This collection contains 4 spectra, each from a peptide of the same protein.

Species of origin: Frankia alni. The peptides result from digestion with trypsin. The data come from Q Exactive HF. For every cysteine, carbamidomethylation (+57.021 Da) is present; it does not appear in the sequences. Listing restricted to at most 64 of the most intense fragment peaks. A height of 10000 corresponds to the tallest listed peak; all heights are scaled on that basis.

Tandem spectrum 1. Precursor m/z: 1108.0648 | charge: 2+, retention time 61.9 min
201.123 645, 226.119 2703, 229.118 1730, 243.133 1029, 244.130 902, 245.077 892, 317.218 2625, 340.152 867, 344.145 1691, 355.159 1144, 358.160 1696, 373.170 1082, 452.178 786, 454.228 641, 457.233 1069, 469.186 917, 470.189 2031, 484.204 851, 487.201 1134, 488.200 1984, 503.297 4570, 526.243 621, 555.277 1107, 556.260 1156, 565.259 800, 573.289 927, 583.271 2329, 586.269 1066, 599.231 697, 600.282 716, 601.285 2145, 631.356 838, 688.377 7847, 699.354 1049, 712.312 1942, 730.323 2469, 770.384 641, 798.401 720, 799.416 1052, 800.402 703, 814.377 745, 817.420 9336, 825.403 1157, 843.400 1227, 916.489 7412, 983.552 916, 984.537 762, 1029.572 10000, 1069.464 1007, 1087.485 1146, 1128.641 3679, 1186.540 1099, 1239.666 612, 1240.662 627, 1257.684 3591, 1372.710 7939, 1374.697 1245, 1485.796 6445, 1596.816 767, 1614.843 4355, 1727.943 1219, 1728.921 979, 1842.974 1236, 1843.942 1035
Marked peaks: internal VE-CO at 201.123; b3-H2O at 226.119; internal VE at 229.118; internal LE at 243.133; b3 at 244.130; internal ED at 245.077; y3 at 317.218; internal EDL-H2O at 340.152; internal VED at 344.145; b4-H2O at 355.159; internal EDL at 358.160; b4 at 373.170; b5-H2O at 470.189; internal EDLE at 487.201; b5 at 488.200; y4 at 503.297; a6 at 573.289; b6-H2O at 583.271; b6 at 601.285; y5 at 631.356; y6 at 688.377; b7-H2O at 712.312; b7 at 730.323; y7-H2O at 799.416; y7-NH3 at 800.402; y7 at 817.420; b8-H2O at 825.403; b8 at 843.400; y8 at 916.489; y9 at 1029.572; b10-H2O at 1069.464; b10 at 1087.485; y10 at 1128.641; b11 at 1186.540; y11-H2O at 1239.666; y11-NH3 at 1240.662; y11 at 1257.684; y12 at 1372.710; y13 at 1485.796; y14-H2O at 1596.816; y14 at 1614.843
Shortlist:
1. GSVEDLELDEVLVEGQWGIK (almost certain)

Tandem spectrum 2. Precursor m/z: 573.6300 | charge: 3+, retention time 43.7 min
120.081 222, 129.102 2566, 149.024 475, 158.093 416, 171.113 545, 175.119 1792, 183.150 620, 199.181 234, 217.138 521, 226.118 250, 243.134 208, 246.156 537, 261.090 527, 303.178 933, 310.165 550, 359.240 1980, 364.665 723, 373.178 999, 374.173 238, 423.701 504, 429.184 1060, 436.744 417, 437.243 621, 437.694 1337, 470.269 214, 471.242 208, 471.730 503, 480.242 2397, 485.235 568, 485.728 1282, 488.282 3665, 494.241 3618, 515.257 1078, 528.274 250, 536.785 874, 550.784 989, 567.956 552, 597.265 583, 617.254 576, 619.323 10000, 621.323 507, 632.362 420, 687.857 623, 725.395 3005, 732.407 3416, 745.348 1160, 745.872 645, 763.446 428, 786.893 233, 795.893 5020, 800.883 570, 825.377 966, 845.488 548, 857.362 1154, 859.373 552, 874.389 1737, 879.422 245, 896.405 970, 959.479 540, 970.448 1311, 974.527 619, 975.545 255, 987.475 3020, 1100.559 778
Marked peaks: y1-NH3 at 158.093; y1 at 175.119; internal EL at 243.134; y2 at 246.156; internal ME at 261.090; y5++ at 310.165; y3 at 359.240; b6-NH3++ at 364.665; b6++ at 373.178; internal IME at 374.173; b7-NH3++ at 429.184; b7++ at 437.694; y4-H2O at 470.269; internal DELI at 471.242; b8-H2O++ at 485.235; b8-NH3++ at 485.728; y4 at 488.282; b8++ at 494.241; b9++ at 550.784; prec-NH3+++ at 567.956; y5 at 619.323; y11++ at 687.857; y6 at 732.407; b6 at 745.348; y13-H2O++ at 786.893; y13++ at 795.893; y7 at 845.488; b7-NH3 at 857.362; b7 at 874.389; a8 at 959.479; b8-NH3 at 970.448; y8 at 974.527; b8 at 987.475; b9 at 1100.559
Shortlist:
1. KTDREDELIMELAR (almost certain)

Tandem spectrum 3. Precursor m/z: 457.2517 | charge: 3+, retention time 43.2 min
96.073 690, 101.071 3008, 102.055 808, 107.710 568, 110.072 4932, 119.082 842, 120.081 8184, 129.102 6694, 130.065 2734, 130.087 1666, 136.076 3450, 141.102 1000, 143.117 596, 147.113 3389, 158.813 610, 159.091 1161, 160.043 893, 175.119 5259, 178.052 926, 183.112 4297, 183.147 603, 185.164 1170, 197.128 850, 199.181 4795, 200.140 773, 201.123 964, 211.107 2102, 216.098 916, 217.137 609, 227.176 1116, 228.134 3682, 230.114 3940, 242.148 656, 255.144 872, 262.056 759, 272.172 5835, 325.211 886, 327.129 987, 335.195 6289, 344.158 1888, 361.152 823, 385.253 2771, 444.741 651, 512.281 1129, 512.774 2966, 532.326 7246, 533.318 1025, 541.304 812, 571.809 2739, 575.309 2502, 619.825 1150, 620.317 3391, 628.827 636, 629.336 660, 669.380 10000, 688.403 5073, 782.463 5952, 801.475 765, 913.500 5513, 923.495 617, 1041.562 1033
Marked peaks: imm Q at 101.071; imm H at 110.072; imm F at 120.081; y1 at 175.119; a2 at 200.140; b2-NH3 at 211.107; internal NT at 216.098; b2 at 228.134; internal TQ at 230.114; y2-NH3 at 255.144; y2 at 272.172; y5++ at 335.195; internal NTQ at 344.158; internal TQM at 361.152; y3 at 385.253; y8-NH3++ at 512.774; y4 at 532.326; y9++ at 571.809; y10-H2O++ at 619.825; y10-NH3++ at 620.317; y10++ at 628.827; y5 at 669.380; y6 at 782.463; y7 at 913.500; y8 at 1041.562
Shortlist:
1. LNTQMIHFIPR (almost certain)

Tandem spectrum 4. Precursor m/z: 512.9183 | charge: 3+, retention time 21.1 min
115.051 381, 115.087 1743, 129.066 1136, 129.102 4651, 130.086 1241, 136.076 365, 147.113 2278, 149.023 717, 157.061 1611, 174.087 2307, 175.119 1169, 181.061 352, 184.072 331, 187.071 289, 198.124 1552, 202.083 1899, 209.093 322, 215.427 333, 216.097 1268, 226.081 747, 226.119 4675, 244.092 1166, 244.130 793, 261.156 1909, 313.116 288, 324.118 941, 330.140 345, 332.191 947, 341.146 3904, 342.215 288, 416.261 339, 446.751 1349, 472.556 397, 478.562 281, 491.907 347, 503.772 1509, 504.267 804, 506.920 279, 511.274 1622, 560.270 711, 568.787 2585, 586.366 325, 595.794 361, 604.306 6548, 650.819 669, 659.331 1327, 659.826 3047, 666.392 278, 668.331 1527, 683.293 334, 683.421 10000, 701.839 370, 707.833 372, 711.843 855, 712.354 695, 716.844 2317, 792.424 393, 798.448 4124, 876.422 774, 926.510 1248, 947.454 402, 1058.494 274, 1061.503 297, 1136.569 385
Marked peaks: y1-H2O at 129.102; y1-NH3 at 130.086; imm Y at 136.076; y1 at 147.113; a2 at 174.087; b2-H2O at 184.072; b2 at 202.083; y2-NH3 at 244.130; y2 at 261.156; b3-NH3 at 313.116; b3 at 330.140; y3 at 332.191; y7++ at 446.751; prec-H2O+++ at 506.920; y8++ at 511.274; y9-NH3++ at 560.270; y9++ at 568.787; y10-NH3++ at 595.794; y10++ at 604.306; y11-H2O++ at 659.331; y11-NH3++ at 659.826; y11++ at 668.331; y12++ at 711.843; y9 at 1136.569
Shortlist:
1. NSQADEYRQLANK (almost certain)
Probably mixed in: PQDPAVIQR (2+, m/z 512.28): y1 at 175.119; b2 at 226.119; b3 at 341.146; y3 at 416.261; y5 at 586.366; y6 at 683.421; y7 at 798.448; y8 at 926.510

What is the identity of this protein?
Nitrogenase iron protein (nifH, Q0RAV4).

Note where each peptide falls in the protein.
GSVEDLELDEVLVEGQWGIK (108-127), KTDREDELIMELAR (230-243), LNTQMIHFIPR (245-255), NSQADEYRQLANK (276-288).

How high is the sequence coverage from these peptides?
They cover 58 of 331 residues (18%).